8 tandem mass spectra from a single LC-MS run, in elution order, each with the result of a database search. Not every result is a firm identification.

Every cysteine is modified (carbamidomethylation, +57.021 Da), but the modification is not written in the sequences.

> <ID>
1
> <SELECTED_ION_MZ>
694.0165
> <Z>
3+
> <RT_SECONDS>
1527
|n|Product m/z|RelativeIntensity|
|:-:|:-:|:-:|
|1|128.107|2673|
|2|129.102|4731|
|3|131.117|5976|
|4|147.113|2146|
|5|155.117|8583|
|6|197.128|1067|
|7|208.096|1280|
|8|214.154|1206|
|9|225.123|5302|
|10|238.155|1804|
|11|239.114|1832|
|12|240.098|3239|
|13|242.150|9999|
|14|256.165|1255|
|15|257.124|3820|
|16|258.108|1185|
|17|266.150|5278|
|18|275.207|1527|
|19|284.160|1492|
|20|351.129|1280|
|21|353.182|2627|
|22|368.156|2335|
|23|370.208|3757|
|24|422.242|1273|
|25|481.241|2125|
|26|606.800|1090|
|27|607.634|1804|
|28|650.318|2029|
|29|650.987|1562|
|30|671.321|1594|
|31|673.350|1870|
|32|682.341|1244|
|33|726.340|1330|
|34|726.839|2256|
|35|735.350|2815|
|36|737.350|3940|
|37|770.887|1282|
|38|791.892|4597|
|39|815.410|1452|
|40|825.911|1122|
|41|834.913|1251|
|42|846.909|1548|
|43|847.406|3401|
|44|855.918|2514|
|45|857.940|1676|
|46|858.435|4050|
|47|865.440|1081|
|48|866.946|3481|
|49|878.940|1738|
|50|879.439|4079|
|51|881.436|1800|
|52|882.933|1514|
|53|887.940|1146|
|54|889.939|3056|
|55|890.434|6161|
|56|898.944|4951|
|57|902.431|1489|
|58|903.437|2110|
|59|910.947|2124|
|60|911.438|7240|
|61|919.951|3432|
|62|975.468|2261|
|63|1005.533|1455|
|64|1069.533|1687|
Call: none found

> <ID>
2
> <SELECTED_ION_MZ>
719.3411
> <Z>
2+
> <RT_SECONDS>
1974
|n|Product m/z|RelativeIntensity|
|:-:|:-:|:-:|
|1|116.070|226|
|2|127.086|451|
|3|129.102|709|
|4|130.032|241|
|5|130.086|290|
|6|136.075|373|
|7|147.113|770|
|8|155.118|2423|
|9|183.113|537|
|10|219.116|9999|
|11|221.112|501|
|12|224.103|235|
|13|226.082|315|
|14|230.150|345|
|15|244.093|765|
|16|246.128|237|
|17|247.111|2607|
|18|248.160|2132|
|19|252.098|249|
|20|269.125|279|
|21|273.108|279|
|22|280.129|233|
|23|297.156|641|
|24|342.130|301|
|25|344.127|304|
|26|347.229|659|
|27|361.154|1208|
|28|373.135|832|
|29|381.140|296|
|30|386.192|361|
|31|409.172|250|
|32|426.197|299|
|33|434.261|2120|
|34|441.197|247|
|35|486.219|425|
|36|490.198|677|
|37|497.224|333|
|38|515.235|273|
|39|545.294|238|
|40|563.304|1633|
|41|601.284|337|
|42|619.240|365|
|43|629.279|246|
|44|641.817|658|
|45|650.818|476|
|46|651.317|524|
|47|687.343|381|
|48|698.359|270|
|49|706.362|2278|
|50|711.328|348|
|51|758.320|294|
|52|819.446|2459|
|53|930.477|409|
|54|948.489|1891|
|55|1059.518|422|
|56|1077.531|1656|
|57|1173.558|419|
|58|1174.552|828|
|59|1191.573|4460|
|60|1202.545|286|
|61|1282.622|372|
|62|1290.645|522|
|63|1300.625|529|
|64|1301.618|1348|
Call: M(ox)VNEELE(me)ESVTK, 90%
Backbone bonds with an ion: 11 of 11
Assignments: 129.102 is y1-H2O, 130.086 is y1-NH3, 147.113 is y1, 183.113 is b2-CH4SO, 219.116 is a2, 226.082 is internal-NE-H2O, 230.150 is y2-H2O, 244.093 is internal-NE, 247.111 is b2, 248.160 is y2, 273.108 is internal-E(me)E, 297.156 is b3-CH4SO, 344.127 is b3-NH3, 347.229 is y3, 361.154 is b3, 373.135 is internal-NEE, 386.192 is internal-ELE(me), 426.197 is b4-CH4SO, 434.261 is y4, 486.219 is internal-NEEL, 490.198 is b4, 515.235 is internal-EELE(me), 545.294 is y5-H2O, 563.304 is y5, 619.240 is b5, 687.343 is precursor-CH4SO²⁺, 706.362 is y6, 819.446 is y7, 930.477 is y8-H2O, 948.489 is y8, 1059.518 is y9-H2O, 1077.531 is y9, 1173.558 is y10-H2O, 1174.552 is y10-NH3, 1191.573 is y10, 1290.645 is y11

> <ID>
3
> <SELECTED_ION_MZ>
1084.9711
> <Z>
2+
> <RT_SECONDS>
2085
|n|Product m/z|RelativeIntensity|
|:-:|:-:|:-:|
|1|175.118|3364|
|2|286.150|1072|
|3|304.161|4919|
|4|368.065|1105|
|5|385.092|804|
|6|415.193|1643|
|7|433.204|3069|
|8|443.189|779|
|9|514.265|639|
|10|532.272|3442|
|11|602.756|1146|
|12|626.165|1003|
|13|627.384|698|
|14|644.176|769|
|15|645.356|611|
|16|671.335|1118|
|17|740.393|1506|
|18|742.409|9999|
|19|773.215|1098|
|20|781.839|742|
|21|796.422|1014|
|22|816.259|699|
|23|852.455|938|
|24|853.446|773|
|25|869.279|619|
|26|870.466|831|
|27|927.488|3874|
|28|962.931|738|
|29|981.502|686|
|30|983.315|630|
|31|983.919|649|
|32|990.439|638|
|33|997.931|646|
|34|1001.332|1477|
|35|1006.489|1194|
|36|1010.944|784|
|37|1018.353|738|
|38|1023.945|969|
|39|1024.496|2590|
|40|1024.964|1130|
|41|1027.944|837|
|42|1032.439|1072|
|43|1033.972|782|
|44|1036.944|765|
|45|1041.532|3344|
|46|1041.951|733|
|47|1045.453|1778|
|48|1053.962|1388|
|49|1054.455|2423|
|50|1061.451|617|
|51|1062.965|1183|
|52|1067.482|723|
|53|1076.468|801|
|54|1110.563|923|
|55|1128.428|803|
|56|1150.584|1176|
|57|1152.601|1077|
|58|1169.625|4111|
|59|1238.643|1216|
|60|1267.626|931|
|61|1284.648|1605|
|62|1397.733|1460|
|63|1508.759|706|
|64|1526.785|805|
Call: NAAGEFELDKNGQPIVEER + an iron(III) ion in place of three protons (+52.911 Da) (site open), 90%
Assignments: 175.118 is y1, 286.150 is y2-H2O, 304.161 is y2, 415.193 is y3-H2O, 433.204 is y3, 514.265 is y4-H2O, 532.272 is y4, 645.356 is y5, 742.409 is y6, 852.455 is y7-H2O, 853.446 is y7-NH3, 870.466 is y7, 927.488 is y8, 983.919 is y17-NH3²⁺, 1024.496 is y9-NH3, 1027.944 is y18²⁺, 1041.532 is y9, 1076.468 is precursor-NH3²⁺, 1152.601 is y10-NH3, 1169.625 is y10, 1267.626 is y11-NH3, 1284.648 is y11, 1397.733 is y12, 1508.759 is y13-H2O, 1526.785 is y13

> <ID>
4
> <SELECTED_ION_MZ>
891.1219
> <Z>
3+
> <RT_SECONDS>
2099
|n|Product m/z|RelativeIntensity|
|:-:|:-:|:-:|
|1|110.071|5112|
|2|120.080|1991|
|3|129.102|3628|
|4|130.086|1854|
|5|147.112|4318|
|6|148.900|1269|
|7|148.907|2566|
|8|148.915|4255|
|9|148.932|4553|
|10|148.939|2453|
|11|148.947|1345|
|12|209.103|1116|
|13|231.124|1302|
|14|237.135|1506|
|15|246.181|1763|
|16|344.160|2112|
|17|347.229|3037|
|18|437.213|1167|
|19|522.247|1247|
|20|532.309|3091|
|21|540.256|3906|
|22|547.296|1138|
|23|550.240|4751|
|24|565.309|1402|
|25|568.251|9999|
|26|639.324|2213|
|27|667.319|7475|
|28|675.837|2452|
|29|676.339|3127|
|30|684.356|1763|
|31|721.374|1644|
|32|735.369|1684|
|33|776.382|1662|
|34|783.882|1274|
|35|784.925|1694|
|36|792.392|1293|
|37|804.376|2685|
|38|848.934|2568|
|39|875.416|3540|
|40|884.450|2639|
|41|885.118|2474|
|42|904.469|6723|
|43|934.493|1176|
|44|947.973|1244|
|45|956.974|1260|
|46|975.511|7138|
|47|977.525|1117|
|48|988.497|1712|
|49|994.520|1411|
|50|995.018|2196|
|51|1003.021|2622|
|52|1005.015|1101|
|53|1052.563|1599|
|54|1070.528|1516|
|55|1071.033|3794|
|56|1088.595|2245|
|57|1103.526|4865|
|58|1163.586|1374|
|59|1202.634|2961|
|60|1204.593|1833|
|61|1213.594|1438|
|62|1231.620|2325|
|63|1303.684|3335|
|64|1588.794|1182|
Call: VN(-nh3)FSHVHAIDKHTNLAGSIDNATVK, 70%
Assignments: 110.071 is Imm-H, 120.080 is Imm-F, 129.102 is y1-H2O, 130.086 is y1-NH3, 147.112 is y1, 209.103 is internal-HA, 237.135 is internal-HV, 246.181 is y2, 344.160 is b3, 347.229 is y3, 437.213 is internal-HAID, 532.309 is y5, 540.256 is a5, 550.240 is b5-H2O, 568.251 is b5, 639.324 is a6, 667.319 is b6, 675.837 is b12-H2O²⁺, 676.339 is b12-H2O²⁺ M+1, 735.369 is b13²⁺, 776.382 is a7, 783.882 is b14-NH3²⁺, 784.925 is y15²⁺, 792.392 is b14²⁺, 804.376 is b7, 848.934 is b15²⁺, 875.416 is b8, 884.450 is b16²⁺, 885.118 is precursor-H2O³⁺, 904.469 is y9, 934.493 is y18²⁺, 947.973 is b18-NH3²⁺, 975.511 is y10, 988.497 is b9, 994.520 is y19-NH3²⁺, 995.018 is y19-NH3²⁺ M+1, 1003.021 is y19²⁺, 1052.563 is y20²⁺, 1070.528 is b20²⁺, 1071.033 is b20²⁺ M+1, 1088.595 is y11, 1103.526 is b10, 1202.634 is y12, 1204.593 is b23-H2O²⁺, 1213.594 is b23²⁺, 1231.620 is b11, 1303.684 is y13

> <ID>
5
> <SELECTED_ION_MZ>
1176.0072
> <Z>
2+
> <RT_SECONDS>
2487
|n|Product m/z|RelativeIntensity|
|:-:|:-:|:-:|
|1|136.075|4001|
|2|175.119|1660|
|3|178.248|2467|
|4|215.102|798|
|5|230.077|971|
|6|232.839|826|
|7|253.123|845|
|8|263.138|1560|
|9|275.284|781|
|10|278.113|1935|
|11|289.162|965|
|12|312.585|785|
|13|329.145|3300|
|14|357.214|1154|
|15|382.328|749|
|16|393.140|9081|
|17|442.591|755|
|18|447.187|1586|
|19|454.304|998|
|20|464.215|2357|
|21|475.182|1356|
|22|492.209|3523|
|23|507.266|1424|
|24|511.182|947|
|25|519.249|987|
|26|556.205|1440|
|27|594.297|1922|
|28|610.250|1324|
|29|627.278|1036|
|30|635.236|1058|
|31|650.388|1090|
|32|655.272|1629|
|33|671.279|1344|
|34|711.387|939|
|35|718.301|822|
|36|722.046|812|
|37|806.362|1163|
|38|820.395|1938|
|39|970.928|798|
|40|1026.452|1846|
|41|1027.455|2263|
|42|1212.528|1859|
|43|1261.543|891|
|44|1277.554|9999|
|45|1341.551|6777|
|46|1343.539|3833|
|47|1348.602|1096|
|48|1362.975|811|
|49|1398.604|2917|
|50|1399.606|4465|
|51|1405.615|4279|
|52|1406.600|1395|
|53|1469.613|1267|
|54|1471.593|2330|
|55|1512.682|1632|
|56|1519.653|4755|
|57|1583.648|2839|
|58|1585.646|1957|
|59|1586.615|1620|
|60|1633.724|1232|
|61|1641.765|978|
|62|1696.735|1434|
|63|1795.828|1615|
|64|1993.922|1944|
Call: none found

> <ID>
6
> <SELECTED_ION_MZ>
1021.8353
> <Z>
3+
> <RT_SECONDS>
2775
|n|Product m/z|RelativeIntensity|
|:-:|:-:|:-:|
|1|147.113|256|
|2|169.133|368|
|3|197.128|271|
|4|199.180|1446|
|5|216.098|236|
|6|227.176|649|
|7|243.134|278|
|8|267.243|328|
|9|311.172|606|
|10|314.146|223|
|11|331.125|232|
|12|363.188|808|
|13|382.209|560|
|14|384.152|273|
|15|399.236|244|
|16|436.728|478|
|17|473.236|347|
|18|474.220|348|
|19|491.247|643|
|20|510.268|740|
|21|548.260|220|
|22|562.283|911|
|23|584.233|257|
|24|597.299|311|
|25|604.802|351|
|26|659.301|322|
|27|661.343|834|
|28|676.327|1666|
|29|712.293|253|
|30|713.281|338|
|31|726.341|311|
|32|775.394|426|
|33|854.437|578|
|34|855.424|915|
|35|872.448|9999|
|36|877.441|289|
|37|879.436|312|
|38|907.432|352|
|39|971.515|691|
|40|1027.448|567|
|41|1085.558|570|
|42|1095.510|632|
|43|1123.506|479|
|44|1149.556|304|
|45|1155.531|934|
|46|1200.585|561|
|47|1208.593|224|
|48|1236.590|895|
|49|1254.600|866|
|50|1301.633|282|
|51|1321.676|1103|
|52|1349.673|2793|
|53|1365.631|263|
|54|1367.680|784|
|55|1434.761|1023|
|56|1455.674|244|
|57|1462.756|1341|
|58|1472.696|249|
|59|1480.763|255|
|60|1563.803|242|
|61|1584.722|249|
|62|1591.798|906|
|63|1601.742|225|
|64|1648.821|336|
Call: not identified

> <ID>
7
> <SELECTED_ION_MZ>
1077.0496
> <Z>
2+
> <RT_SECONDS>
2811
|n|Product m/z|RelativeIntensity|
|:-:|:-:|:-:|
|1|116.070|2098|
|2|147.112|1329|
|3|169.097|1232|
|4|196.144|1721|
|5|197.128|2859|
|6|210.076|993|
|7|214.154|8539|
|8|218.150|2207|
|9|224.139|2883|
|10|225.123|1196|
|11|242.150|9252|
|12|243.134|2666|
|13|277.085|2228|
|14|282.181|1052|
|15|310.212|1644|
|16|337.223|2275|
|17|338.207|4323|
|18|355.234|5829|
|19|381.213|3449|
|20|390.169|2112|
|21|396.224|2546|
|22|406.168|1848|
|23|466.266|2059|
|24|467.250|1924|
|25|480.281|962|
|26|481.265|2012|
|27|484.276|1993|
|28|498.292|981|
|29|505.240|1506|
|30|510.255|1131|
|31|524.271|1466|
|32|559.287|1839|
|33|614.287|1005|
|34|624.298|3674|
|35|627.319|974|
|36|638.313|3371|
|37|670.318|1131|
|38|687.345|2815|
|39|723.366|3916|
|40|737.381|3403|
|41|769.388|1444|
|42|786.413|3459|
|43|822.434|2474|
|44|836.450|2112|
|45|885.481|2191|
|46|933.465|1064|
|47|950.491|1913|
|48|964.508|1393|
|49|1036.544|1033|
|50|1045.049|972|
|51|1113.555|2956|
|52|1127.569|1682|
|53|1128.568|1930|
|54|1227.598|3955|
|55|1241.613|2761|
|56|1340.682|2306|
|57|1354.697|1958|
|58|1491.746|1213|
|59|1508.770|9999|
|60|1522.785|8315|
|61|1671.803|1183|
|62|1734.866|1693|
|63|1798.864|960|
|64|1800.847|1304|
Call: QLIE(me)M(ox)PALNYQVVNEYAK, 90%
Backbone bonds with an ion: 15 of 17
Assignments: 147.112 is y1, 169.097 is internal-PA, 214.154 is a2, 218.150 is y2, 224.139 is b2-H2O, 225.123 is b2-NH3, 242.150 is b2, 282.181 is internal-PAL, 337.223 is b3-H2O, 338.207 is b3-NH3, 355.234 is b3, 381.213 is y3, 396.224 is internal-PALN, 480.281 is b4-H2O, 481.265 is b4-NH3, 498.292 is b4, 505.240 is internal-NYQV, 510.255 is y4, 559.287 is internal-PALNY, 624.298 is y5, 627.319 is b5-H2O, 687.345 is internal-PALNYQ, 723.366 is y6, 822.434 is y7, 933.465 is y8-NH3, 950.491 is y8, 1045.049 is precursor-CH4SO²⁺, 1113.555 is y9, 1227.598 is y10, 1340.682 is y11, 1491.746 is y13-NH3, 1508.770 is y13, 1734.866 is y15-CH4SO, 1798.864 is y15

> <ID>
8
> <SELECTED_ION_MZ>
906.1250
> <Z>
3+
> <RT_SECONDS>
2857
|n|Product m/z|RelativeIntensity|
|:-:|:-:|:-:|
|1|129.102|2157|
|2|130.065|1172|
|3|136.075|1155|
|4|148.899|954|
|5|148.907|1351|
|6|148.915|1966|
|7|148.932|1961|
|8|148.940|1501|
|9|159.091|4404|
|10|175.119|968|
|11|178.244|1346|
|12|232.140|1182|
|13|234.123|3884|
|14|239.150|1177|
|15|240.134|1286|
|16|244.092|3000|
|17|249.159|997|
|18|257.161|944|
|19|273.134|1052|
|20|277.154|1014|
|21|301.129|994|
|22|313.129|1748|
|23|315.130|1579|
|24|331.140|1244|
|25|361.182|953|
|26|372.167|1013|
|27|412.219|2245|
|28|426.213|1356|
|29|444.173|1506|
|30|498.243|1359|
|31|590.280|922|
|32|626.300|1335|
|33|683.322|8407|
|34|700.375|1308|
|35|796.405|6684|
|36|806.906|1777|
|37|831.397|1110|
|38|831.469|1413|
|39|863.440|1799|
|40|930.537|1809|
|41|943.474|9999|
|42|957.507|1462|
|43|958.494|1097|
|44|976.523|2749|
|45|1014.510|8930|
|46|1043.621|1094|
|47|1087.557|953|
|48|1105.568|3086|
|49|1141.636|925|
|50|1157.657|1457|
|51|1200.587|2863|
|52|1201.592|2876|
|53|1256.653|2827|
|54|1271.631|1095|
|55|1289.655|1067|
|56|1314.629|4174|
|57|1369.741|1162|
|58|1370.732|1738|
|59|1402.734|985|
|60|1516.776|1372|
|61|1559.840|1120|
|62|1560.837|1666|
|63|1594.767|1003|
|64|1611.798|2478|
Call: KQW(ox)QIYIEPSINWAFLGQHEGR, 60%
Assignments: 136.075 is Imm-Y, 159.091 is Imm-W, 175.119 is y1, 232.140 is y2, 239.150 is b2-H2O, 240.134 is b2-NH3, 249.159 is internal-IY-CO, 257.161 is b2, 273.134 is internal-NW-CO, 277.154 is internal-IY, 301.129 is internal-NW, 331.140 is internal-QW(ox), 361.182 is y3, 372.167 is internal-NWA, 412.219 is internal-PSIN, 498.243 is y4, 626.300 is y5, 683.322 is y6, 700.375 is b5, 796.405 is y7, 863.440 is b6, 943.474 is y8, 976.523 is b7, 1014.510 is y9, 1087.557 is b8-H2O, 1105.568 is b8, 1200.587 is y10, 1201.592 is y10 M+1, 1271.631 is b21²⁺, 1289.655 is b10, 1314.629 is y11, 1402.734 is b11, 1516.776 is b12, 1594.767 is y14-NH3, 1611.798 is y14

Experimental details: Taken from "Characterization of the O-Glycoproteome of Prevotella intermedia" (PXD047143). Derived from Prevotella intermedia ATCC 25611 = DSM 20706. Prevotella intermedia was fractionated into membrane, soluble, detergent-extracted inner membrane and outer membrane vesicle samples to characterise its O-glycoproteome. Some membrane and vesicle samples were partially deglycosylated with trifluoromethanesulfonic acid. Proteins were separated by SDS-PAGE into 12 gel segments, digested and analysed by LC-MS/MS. Cells lysed and fractionated; SDS-PAGE into 12 gel segments, in-gel trypsin digestion; Dionex UHPLC with Orbitrap Fusion Lumos, FAIMS, HCD/CID/ETD/EThcD. Experimental condition: strain: ATCC 25611. Proteolysis was carried out with trypsin. Data were collected on Orbitrap Fusion Lumos.